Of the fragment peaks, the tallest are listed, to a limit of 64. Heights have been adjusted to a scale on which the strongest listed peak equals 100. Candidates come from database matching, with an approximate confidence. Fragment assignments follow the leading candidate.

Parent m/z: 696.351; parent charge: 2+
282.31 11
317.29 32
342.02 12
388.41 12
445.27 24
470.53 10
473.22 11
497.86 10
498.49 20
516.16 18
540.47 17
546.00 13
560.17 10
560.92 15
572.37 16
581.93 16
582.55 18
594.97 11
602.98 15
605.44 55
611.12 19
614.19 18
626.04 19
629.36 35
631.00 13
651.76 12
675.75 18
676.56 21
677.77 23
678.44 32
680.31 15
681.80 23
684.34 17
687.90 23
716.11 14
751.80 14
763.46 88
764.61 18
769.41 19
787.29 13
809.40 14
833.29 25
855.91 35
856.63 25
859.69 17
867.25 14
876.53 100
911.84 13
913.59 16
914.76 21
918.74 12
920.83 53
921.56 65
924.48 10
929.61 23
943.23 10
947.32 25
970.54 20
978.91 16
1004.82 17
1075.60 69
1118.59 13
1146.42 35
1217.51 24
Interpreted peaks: 317.29 = y3 | 388.41 = y4 | 445.27 = y5 | 605.44 = y6 | 676.56 = y7 | 763.46 = y8 | 876.53 = y9 | 582.55 = y12^2 | 516.16 = b5 | 629.36 = b6 | 1075.60 = b11 | 1146.42 = b12 | 1217.51 = b13 | 498.49 = b5-H2O | 769.41 = b8-H2O | 929.61 = b9-H2O | 764.61 = y8+i
Peptide candidates: {"DLSSLISAC[Carbamidomethyl]GAAAR": "firm"}
Matched intensity: 42%
Bond coverage: 10 of 13
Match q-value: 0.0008
Stretches of unproven order: D1-L2, S3-L5

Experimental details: The sample is from Arabidopsis thaliana. enzyme=trypsin. Spectrometer: LTQ Orbitrap. Fragment tolerance: 0.5 m/z.